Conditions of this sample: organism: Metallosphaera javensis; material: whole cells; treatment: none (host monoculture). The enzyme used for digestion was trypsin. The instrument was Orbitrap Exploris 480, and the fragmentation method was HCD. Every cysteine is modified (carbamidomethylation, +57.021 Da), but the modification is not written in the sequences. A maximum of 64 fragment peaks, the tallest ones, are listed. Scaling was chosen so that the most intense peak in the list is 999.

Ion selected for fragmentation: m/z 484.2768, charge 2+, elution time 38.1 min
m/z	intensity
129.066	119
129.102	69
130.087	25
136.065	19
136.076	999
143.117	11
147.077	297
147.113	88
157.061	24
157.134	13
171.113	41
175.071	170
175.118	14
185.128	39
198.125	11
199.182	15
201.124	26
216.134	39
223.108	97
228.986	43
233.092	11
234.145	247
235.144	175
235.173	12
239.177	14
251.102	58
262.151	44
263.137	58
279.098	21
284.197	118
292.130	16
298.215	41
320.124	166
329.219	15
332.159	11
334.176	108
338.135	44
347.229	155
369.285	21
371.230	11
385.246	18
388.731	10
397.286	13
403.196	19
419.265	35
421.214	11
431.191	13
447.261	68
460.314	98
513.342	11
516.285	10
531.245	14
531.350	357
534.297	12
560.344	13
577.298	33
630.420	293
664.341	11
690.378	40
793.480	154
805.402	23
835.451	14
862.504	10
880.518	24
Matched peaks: 147.113 y1, 234.145 y2, 347.229 y3, 460.314 y4, 531.350 y5, 630.420 y6, 793.480 y7, 880.518 y8, 175.071 b2, 338.135 b3, 129.102 y1-H2O, 130.087 y1-NH3, 216.134 y2-H2O, 329.219 y3-H2O, 513.342 y5-H2O, 388.731 y7-NH3 2+, 862.504 y8-H2O, 157.061 b2-H2O, 320.124 b3-H2O, 147.077 a2, 143.117 internal VA-CO, 157.134 internal AL-CO, 171.113 internal VA, 185.128 internal AL, 201.124 internal IS, 223.108 internal SY-CO, 233.092 internal SY-H2O, 235.144 internal YV-CO, 251.102 internal SY, 263.137 internal YV, 284.197 internal VAL, 298.215 internal ALI, 334.176 internal YVA, 385.246 internal ALIS, 447.261 internal YVAL, 136.076 immonium Y
Likeliest peptide: SSYVALISK (confidence 99%)
Chemical formula: C44H74N10O14 | Calculated monoisotopic mass: 966.5386 Da | Matched intensity: 87% | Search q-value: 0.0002 | Order not fixed by the main ion series: none